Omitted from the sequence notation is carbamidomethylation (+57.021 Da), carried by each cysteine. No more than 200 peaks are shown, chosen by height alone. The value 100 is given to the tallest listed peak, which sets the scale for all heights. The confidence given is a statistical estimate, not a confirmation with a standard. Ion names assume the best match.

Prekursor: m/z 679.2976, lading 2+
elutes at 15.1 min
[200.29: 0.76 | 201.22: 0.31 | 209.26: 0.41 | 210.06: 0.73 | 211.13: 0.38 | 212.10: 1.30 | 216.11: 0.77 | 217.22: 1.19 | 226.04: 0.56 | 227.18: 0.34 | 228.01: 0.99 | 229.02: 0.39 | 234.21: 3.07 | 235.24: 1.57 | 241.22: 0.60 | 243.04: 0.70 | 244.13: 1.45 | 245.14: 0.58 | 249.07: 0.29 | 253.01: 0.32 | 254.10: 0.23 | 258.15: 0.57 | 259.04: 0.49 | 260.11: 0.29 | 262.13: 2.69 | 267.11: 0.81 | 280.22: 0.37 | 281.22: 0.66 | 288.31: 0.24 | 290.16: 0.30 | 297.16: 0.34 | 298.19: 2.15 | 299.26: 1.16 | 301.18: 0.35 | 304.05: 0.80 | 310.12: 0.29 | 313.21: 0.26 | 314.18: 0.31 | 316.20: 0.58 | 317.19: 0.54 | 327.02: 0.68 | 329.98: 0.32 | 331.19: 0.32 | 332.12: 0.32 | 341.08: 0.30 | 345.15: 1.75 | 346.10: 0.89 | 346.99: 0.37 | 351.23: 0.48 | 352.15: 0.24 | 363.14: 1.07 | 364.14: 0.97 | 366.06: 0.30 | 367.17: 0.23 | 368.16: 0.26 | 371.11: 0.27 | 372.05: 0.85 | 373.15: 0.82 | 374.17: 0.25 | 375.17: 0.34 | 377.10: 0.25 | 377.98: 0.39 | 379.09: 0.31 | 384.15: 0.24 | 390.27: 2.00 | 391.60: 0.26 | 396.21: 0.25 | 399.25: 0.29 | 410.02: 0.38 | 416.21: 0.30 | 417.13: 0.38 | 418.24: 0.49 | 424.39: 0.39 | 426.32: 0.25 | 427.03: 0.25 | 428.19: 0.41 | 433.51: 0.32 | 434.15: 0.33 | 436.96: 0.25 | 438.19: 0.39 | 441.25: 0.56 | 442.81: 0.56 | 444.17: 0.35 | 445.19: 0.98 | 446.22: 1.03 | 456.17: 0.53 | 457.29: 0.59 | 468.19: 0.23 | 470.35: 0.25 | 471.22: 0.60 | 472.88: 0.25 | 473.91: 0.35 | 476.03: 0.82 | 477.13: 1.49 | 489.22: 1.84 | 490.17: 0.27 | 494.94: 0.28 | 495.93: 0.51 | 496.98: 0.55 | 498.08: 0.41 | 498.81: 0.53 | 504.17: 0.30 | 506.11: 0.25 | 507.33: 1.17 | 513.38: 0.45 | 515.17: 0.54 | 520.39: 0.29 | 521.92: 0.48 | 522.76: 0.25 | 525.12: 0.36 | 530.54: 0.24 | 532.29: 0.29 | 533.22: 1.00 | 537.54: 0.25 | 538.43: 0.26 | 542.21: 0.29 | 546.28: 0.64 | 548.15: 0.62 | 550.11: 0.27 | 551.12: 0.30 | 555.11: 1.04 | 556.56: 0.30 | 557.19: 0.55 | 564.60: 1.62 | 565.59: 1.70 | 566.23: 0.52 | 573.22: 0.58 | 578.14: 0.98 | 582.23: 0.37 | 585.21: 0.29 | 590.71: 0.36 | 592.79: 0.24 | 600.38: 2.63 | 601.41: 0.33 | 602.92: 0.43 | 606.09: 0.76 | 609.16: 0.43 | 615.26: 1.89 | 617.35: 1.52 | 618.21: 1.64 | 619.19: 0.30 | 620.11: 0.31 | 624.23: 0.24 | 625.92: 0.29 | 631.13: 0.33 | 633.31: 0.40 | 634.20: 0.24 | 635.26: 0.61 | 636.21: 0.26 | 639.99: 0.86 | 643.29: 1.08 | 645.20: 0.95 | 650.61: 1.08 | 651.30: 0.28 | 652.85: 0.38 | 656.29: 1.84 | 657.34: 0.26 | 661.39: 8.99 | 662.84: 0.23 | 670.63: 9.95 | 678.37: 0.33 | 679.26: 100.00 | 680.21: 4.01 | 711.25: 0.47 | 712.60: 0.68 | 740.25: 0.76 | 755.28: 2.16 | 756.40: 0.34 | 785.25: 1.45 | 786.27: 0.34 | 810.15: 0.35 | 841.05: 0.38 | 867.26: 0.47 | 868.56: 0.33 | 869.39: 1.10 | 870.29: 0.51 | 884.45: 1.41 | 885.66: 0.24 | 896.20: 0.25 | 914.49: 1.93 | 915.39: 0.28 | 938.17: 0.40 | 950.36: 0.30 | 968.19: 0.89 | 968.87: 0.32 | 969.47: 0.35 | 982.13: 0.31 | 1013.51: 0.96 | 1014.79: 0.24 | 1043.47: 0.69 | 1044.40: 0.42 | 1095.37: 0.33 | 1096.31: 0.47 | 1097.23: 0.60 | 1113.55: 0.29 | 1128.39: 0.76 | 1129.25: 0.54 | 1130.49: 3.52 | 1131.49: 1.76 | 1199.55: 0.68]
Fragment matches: precursor-H2O++ = 670.63, y2 = 262.13, y10++ = 600.38, y6 = 755.28, y3 = 390.27, y4 = 489.22, b4 = 345.15, y5 = 618.21, y2-H2O = 244.13, y7 = 884.45, b3-H2O = 212.10, y8++ = 507.33, b8 = 869.39, a5 = 446.22, y8 = 1013.51, b7 = 740.25, b5-H2O = 456.17, b8 isotope = 870.29, y6 isotope = 756.40, y5 isotope = 619.19, b9-H2O = 950.36, b6-H2O = 585.21, y4 isotope = 490.17
Ranked matches:
  GTADEEHEVQDK, near certain
Modified residues: none | Elemental formula: C54H84N16O25 | Calculated monoisotopic mass: 1356.5794 Da | Precursor error: +1.0 ppm | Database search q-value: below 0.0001 | From protein: Uncharacterized PIN and TRAM-domain containing protein YacL (yacL, Q06754) | Protein positions: 154-165 | Organism: Bacillus subtilis | Precursor neutral mass: 1356.581 Da

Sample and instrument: Organism of origin: Bacillus subtilis subsp. subtilis NCIB 3610 = ATCC 6051 = DSM 10. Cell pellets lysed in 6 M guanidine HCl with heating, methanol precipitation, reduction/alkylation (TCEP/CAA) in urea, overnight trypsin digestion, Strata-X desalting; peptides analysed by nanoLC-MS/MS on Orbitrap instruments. Sample conditions: strain: NCIB 3610; material: pellicle biofilm cells; time: 32 h. For digestion, trypsin was used. Fragmentation by HCD. Expect fragment mass errors of up to 0.5 m/z.